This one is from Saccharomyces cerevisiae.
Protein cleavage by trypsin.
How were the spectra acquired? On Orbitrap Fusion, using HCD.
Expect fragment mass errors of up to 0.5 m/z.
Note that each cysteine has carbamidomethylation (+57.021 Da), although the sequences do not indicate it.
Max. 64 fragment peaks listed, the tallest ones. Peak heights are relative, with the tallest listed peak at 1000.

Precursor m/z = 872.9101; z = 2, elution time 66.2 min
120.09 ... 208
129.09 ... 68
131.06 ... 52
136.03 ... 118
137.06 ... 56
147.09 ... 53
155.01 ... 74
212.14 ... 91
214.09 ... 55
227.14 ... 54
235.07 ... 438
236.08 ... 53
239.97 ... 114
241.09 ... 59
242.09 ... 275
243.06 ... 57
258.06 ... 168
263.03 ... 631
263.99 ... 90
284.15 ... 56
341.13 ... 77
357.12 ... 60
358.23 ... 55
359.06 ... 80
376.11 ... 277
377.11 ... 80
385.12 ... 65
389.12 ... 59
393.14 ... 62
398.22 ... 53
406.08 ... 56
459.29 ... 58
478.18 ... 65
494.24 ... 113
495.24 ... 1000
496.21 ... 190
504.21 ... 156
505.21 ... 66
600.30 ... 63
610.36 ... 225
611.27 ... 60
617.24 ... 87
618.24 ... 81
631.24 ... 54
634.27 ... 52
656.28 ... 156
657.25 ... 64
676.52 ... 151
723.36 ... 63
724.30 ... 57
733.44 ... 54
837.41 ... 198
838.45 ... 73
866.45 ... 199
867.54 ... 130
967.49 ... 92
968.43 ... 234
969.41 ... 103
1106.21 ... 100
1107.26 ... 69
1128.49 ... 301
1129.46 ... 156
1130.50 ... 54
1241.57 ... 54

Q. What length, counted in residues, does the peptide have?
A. It contains 14 residues.

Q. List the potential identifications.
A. DFLQLCMNIDPNEK(+8) - confident, 99%

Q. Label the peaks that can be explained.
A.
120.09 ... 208 immonium F
129.09 ... 68 ?
131.06 ... 52 ?
136.03 ... 118 ?
137.06 ... 56 ?
147.09 ... 53 ?
155.01 ... 74 y1
212.14 ... 91 ?
214.09 ... 55 ?
227.14 ... 54 ?
235.07 ... 438 a2
236.08 ... 53 ?
239.97 ... 114 ?
241.09 ... 59 ?
242.09 ... 275 ?
243.06 ... 57 ?
258.06 ... 168 ?
263.03 ... 631 b2
263.99 ... 90 ?
284.15 ... 56 y2
341.13 ... 77 ?
357.12 ... 60 ?
358.23 ... 55 ?
359.06 ... 80 ?
376.11 ... 277 b3
377.11 ... 80 b3 isotope
385.12 ... 65 ?
389.12 ... 59 ?
393.14 ... 62 ?
398.22 ... 53 y3
406.08 ... 56 ?
459.29 ... 58 ?
478.18 ... 65 y4-NH3
494.24 ... 113 ?
495.24 ... 1000 y4
496.21 ... 190 y4 isotope
504.21 ... 156 b4
505.21 ... 66 b4 isotope
600.30 ... 63 b5-NH3
610.36 ... 225 y5
611.27 ... 60 y5 isotope
617.24 ... 87 b5
618.24 ... 81 ?
631.24 ... 54 ?
634.27 ... 52 ?
656.28 ... 156 ?
657.25 ... 64 ?
676.52 ... 151 y11-H2O++
723.36 ... 63 y6
724.30 ... 57 ?
733.44 ... 54 ?
837.41 ... 198 y7
838.45 ... 73 y7 isotope
866.45 ... 199 ?
867.54 ... 130 ?
967.49 ... 92 ?
968.43 ... 234 y8
969.41 ... 103 y8 isotope
1106.21 ... 100 ?
1107.26 ... 69 ?
1128.49 ... 301 y9
1129.46 ... 156 y9 isotope
1130.50 ... 54 ?
1241.57 ... 54 y10

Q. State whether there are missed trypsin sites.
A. The peptide contains none.